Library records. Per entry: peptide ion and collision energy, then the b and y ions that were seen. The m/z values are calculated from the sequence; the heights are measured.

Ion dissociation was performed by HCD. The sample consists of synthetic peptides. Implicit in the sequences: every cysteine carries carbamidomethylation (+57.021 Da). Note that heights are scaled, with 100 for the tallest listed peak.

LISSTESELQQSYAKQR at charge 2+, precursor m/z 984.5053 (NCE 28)
> 431.272/29 (y_3)
> 502.310/29 (y_4)
> 752.405/29 (y_6)
> 827.905/29 (y_14²⁺)
> 871.421/100 (y_15²⁺)
> 880.464/43 (y_7)
> 1008.522/43 (y_8)
> 1121.606/29 (y_9)
> 1337.681/29 (y_11)

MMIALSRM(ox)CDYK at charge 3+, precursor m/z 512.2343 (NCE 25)
> 147.113/4 (y_1)
> 263.088/22 (b_2)
> 310.176/22 (y_2)
> 376.172/3 (b_3)
> 447.209/1 (b_4)
> 488.205/3 (y_7²⁺)
> 544.747/7 (y_8²⁺)
> 580.265/33 (y_9²⁺)
> 636.807/100 (y_10²⁺)
> 702.328/48 (y_11²⁺)

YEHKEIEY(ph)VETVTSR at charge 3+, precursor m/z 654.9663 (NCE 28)
> 175.119/8 (y_1)
> 262.151/8 (y_2)
> 282.161/1 (y_5²⁺)
> 293.113/10 (b_2)
> 363.199/38 (y_3)
> 430.172/9 (b_3)
> 462.267/32 (y_4)
> 465.222/14 (b_7²⁺)
> 558.267/4 (b_4)
> 563.315/82 (y_5)
> 582.253/5 (y_9²⁺)
> 586.737/100 (b_8²⁺)
> 636.271/37 (b_9²⁺)
> 638.795/2 (y_10²⁺)
> 687.310/12 (b_5)
> 692.357/89 (y_6)
> 700.792/29 (b_10²⁺)
> 751.316/12 (b_11²⁺)
> 767.363/11 (y_12²⁺)
> 791.426/25 (y_7)
> 800.394/13 (b_6)
> 835.893/42 (y_13²⁺)
> 900.414/5 (y_14²⁺)
> 929.436/13 (b_7)
> 1034.455/15 (y_8)
> 1163.498/4 (y_9)
> 1172.466/11 (b_8)
> 1271.534/7 (b_9)
> 1276.582/1 (y_10)
> 1400.577/3 (b_10)
> 1405.625/1 (y_11)

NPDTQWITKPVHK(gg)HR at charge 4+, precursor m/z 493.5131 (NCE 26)
> 156.593/2 (y_2²⁺)
> 175.119/10 (y_1)
> 212.103/11 (b_2)
> 277.662/7 (y_3²⁺)
> 312.178/8 (y_2)
> 327.130/5 (b_3)
> 339.202/5 (y_7³⁺)
> 346.191/3 (y_4²⁺)
> 372.884/12 (y_8³⁺)
> 410.579/18 (y_9³⁺)
> 428.178/2 (b_4)
> 444.252/40 (y_6²⁺)
> 472.605/45 (y_10³⁺)
> 508.299/15 (y_7²⁺)
> 515.292/15 (y_11³⁺)
> 548.974/31 (y_12³⁺)
> 554.316/15 (y_3)
> 556.236/7 (b_5)
> 558.823/100 (y_8²⁺)
> 587.317/62 (y_13³⁺)
> 591.301/36 (b_10²⁺)
> 615.365/46 (y_9²⁺)
> 619.667/75 (y_14³⁺)
> 691.375/5 (y_4)
> 708.405/32 (y_10²⁺)
> 742.315/10 (b_6)
> 772.434/5 (y_11²⁺)
> 887.496/7 (y_6)

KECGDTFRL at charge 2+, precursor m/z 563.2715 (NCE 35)
> 132.102/3 (y_1)
> 258.145/14 (b_2)
> 288.203/7 (y_2)
> 418.175/6 (b_3)
> 434.703/4 (y_7²⁺)
> 435.271/10 (y_3)
> 497.724/8 (b_8²⁺)
> 536.319/56 (y_4)
> 590.224/8 (b_5)
> 651.346/8 (y_5)
> 708.367/39 (y_6)
> 838.340/3 (b_7)
> 868.398/100 (y_7)
> 997.441/83 (y_8)

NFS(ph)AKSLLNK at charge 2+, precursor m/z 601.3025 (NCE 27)
> 147.113/47 (y_1)
> 261.156/73 (y_2)
> 262.119/39 (b_2)
> 374.240/26 (y_3)
> 429.117/15 (b_3)
> 470.747/39 (y_8²⁺)
> 487.324/11 (y_4)
> 528.250/3 (b_9²⁺)
> 574.356/60 (y_5)
> 628.249/5 (b_5)
> 702.451/29 (y_6)
> 715.281/4 (b_6)
> 773.488/100 (y_7)
> 828.365/10 (b_7)
> 940.486/43 (y_8)
> 1055.492/8 (b_9)

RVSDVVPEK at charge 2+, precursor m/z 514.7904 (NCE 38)
> 147.113/38 (y_1)
> 276.155/20 (y_2)
> 343.209/2 (b_3)
> 373.208/63 (y_3)
> 458.236/95 (b_4)
> 472.277/2 (y_4)
> 557.304/100 (b_5)
> 656.373/88 (b_6)
> 882.468/13 (b_8)

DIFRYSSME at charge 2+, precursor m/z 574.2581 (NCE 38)
> 148.060/100 (y_1)
> 229.118/18 (b_2)
> 279.101/18 (y_2)
> 376.187/3 (b_3)
> 532.288/18 (b_4)
> 695.351/5 (b_5)
> 772.329/10 (y_6)
> 782.383/10 (b_6)
> 869.415/38 (b_7)
> 919.398/38 (y_7)
> 1000.456/5 (b_8)

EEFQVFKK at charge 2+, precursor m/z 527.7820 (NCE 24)
> 147.113/32 (y_1)
> 259.092/44 (b_2)
> 275.208/17 (y_2)
> 398.739/53 (y_6²⁺)
> 422.276/31 (y_3)
> 463.261/27 (y_7²⁺)
> 521.345/47 (y_4)
> 534.219/11 (b_4)
> 633.288/11 (b_5)
> 649.403/37 (y_5)
> 780.356/8 (b_6)
> 796.472/100 (y_6)
> 908.451/15 (b_7)

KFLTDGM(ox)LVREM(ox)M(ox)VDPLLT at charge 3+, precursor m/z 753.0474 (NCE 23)
> 120.066/9 (y_1)
> 233.150/19 (y_2)
> 443.286/6 (y_4)
> 605.329/2 (b_5)
> 800.880/2 (b_13²⁺)
> 850.414/6 (b_14²⁺)
> 907.928/58 (b_15²⁺)
> 956.454/13 (b_16²⁺)
> 1012.996/100 (b_17²⁺)
> 1069.538/9 (b_18²⁺)

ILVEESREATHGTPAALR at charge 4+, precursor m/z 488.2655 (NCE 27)
> 175.119/1 (y_1)
> 227.175/12 (b_2)
> 264.169/4 (y_5²⁺)
> 411.733/3 (y_8²⁺)
> 456.244/2 (y_13³⁺)
> 499.259/2 (y_14³⁺)
> 527.330/13 (y_5)
> 542.273/10 (y_15³⁺)
> 575.296/100 (y_16³⁺)
> 612.990/44 (y_17³⁺)
> 628.378/2 (y_6)
> 685.399/7 (y_7)
> 748.384/4 (y_14²⁺)
> 812.906/5 (y_15²⁺)